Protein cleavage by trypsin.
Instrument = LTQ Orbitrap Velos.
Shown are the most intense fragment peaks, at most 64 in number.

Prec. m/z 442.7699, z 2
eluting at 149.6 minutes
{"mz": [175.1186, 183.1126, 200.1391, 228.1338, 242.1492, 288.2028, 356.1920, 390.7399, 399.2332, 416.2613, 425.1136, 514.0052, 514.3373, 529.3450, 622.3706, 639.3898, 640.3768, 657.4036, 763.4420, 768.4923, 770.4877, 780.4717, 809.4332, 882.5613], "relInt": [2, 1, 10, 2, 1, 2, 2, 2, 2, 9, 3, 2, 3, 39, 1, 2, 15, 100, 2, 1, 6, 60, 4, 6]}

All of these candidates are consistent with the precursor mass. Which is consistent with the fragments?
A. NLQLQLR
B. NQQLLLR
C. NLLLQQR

Candidate A. b and y ion matches: 8 for A, 3 for B and 4 for C.

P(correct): 99%
Fragment annotation: y1 +R = 175.12, y2 +L = 288.20, y3 +Q = 416.26, y4 +L = 529.35, y5 +Q = 657.40, y6 +L = 770.49, b2 +NL = 228.13, b3 +Q = 356.19, y3-NH3 = 399.23, y5-NH3 = 640.38, a2 = 200.14, int(LQ) = 242.15